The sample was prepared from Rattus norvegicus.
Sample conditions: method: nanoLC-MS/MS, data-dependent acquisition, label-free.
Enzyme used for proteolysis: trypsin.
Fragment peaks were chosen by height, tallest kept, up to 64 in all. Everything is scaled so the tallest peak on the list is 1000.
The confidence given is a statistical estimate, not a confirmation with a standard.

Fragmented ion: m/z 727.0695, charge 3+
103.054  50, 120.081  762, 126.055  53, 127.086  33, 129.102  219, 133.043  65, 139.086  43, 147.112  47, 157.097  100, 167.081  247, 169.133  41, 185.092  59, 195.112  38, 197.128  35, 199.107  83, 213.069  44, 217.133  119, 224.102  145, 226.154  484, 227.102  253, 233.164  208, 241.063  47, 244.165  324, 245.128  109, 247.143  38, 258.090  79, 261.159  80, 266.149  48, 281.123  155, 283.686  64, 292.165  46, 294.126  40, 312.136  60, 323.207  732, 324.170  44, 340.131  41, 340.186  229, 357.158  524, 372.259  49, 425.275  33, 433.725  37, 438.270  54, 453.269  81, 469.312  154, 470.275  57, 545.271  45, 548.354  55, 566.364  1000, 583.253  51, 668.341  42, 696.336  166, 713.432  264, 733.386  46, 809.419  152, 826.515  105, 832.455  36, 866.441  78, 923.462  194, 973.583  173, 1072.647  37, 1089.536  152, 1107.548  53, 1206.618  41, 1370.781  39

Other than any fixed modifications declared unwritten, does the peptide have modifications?
Yes. Modification list: carbamidomethylation on C1.

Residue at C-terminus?
Lysine (K).

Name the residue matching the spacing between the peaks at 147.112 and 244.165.
Subtraction gives 97.053, which matches the residue mass of proline (P) (97.053).

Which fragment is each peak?
  120.081 imm(F)
  129.102 y1-H2O
  133.043 a1
  147.112 y1
  157.097 internal PS-CO
  167.081 internal PS-H2O
  169.133 internal PV-CO
  185.092 internal PS
  195.112 internal PP
  197.128 internal PV
  199.107 internal PE-CO
  217.133 internal FP-CO
  226.154 y2-H2O
  227.102 internal PE
  233.164 internal FI-CO
  244.165 y2
  245.128 internal FP
  247.143 internal VF
  258.090 b2
  261.159 internal FI
  283.686 y5²⁺
  323.207 internal PPK
  340.186 internal PEL
  357.158 b3
  372.259 y3
  453.269 internal PELL
  469.312 y4
  470.275 internal FPPK
  566.364 y5
  583.253 b5
  668.341 a6
  696.336 b6
  713.432 y6
  809.419 b7
  826.515 y7
  866.441 b8
  923.462 b9
  973.583 y8
  1072.647 y9
  1089.536 b11-H2O
  1107.548 b11
  1206.618 b12
  1370.781 y13

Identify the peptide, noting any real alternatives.
1) C(cam)PVPELLGGPSVFIFPPKPK	confident, 98%

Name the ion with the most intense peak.
Ion y5 is the peak at m/z 566.364: the last 5 residues (PPKPK), charge 1+.